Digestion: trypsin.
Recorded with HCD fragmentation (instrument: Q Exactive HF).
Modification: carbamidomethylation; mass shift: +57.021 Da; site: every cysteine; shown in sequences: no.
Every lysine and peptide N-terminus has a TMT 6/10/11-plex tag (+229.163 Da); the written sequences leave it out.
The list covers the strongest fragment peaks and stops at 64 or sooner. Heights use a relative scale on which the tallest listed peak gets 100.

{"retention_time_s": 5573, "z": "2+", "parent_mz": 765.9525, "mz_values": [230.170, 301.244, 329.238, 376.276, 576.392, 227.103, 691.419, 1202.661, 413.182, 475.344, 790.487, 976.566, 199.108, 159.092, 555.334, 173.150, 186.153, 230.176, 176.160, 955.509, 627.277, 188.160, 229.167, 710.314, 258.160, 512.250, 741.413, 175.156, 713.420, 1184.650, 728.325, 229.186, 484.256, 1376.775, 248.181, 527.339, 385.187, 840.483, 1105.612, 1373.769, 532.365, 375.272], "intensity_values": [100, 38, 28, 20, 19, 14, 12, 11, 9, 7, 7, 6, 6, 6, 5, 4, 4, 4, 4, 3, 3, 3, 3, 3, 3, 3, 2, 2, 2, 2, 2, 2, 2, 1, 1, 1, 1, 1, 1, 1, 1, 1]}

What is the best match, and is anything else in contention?
* VPEWVDTVK	0.99

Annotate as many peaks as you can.
159.092 W immonium | 199.108 internal PE-CO | 227.103 internal PE | 230.170 intact tag | 301.244 a1+ | 329.238 b1+ | 376.276 y1+ | 413.182 internal PEW | 475.344 y2+ | 512.250 internal PEWV | 527.339 a3+ | 555.334 b3+ | 576.392 y3+ | 627.277 internal PEWVD | 691.419 y4+ | 713.420 a4+ | 728.325 internal PEWVDT | 741.413 b4+ | 790.487 y5+ | 840.483 b5+ | 955.509 b6+ | 976.566 y6+ | 1105.612 y7+ | 1184.650 y8-H2O+ | 1202.661 y8+

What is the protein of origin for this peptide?
Small ribosomal subunit protein eS19 (RPS19, P39019), residues 30 to 38.

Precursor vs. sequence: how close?
The theoretical m/z is 765.9502, which gives an error of +3.0 ppm.

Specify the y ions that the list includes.
y1, y2, y3, y4, y5, y6, y7 and y8.

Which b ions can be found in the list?
b1, b3, b4, b5 and b6.